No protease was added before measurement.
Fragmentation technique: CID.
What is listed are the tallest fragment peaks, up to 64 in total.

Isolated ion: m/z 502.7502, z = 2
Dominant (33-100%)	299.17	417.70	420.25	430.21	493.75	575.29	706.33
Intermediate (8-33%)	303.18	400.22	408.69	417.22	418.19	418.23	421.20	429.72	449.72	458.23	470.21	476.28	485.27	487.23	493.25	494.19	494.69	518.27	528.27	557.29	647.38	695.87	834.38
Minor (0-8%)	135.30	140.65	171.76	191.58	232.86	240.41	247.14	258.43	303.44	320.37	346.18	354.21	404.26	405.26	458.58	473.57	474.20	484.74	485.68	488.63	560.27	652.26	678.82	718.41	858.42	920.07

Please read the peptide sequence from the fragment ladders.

The precursor appears at m/z 502.7502 with charge 2+; its neutral mass is 1003.486 Da.

With water plus a proton (19.018) as the starting point, the y ladder from the C-terminus reads:
y ion 303.18: +284.16 = a gap, perhaps Q + R
y ion 417.22: +114.04 = N
y ion 518.27: +101.05 = T
y ion 575.29: +57.02 = G
y ion 706.33: +131.04 = M
y ion 834.38: +128.05 = Q
Remainder from the last y ion to MH+: 170.11 = a gap, perhaps A + V, or G + L/I

Series: b; read from: N-terminus; start: a proton (1.007):
b ion 299.17: +298.16 = residues not identified by this step
b ion 430.21: +131.04 = M
b ion 487.23: +57.02 = G
b ion 858.42: +371.19 = residues not identified by this step
Subtracting water and the last b ion from MH+: 128.06 = a gap, perhaps Q, or A + G

The complement of y 303.18 lies 156.10 from b 858.42: R

That gives [170.11]QMGTNR[128.06]; these steps do not settle the rest.

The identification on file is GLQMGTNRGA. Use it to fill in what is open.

170.11 Da is GL, whose residues add up to 170.106.
128.06 Da is GA, whose residues add up to 128.059.
Calculated mass 1003.487 Da; observed 1003.486 Da.

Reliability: 0.99
Peak labels: 299.17 is b(3), 303.18 is y(3), 408.69 is y(8)-H2O 2+, 417.22 is y(4), 417.70 is y(8) 2+, 421.20 is b(8)-NH3 2+, 429.72 is b(8) 2+, 430.21 is b(4), 449.72 is b(9)-NH3 2+, 458.23 is b(9) 2+, 470.21 is b(5)-NH3, 487.23 is b(5), 493.75 is precursor-H2O 2+, 518.27 is y(5), 557.29 is y(6)-H2O, 575.29 is y(6), 706.33 is y(7), 834.38 is y(8), 858.42 is b(8)